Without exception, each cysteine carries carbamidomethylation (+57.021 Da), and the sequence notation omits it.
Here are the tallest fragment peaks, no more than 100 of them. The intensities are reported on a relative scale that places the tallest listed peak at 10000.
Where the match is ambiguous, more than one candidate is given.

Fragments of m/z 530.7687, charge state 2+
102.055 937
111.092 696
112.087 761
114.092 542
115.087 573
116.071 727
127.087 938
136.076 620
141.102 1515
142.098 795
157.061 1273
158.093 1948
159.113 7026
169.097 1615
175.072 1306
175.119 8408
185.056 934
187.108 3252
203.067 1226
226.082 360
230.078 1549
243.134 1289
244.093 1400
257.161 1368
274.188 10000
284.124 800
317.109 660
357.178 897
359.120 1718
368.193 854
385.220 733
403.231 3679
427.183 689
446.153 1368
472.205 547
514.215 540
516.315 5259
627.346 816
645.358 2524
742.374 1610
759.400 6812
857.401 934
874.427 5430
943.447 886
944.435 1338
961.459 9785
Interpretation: VSDNELEVR - 99%
Modified residues: none; Calculated monoisotopic mass: 1059.5197 Da; Explained intensity: 90%; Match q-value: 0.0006; Neutral mass: 1059.523 Da; Order taken from the database: none
What each peak is:
ion	m/z
E immonium	102.06
R-NH3 immonium	112.09
y1-NH3+	158.09
a2+	159.11
b2-H2O+	169.10
internal SD-CO	175.07
y1+	175.12
internal SD-H2O	185.06
b2+	187.11
internal SD	203.07
internal NE-H2O	226.08
internal DN	230.08
internal EL	243.13
internal NE	244.09
y2-NH3+	257.16
y2+	274.19
b3-H2O+	284.12
internal SDN	317.11
internal NEL	357.18
internal DNE	359.12
y3-H2O+	385.22
y3+	403.23
internal SDNE	446.15
internal DNEL	472.21
y4+	516.32
y5-H2O+	627.35
y5+	645.36
y6-NH3+	742.37
y6+	759.40
y7-NH3+	857.40
y7+	874.43
y8-H2O+	943.45
y8-NH3+	944.44
y8+	961.46

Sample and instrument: The proteins were cleaved with trypsin. Run on Q Exactive.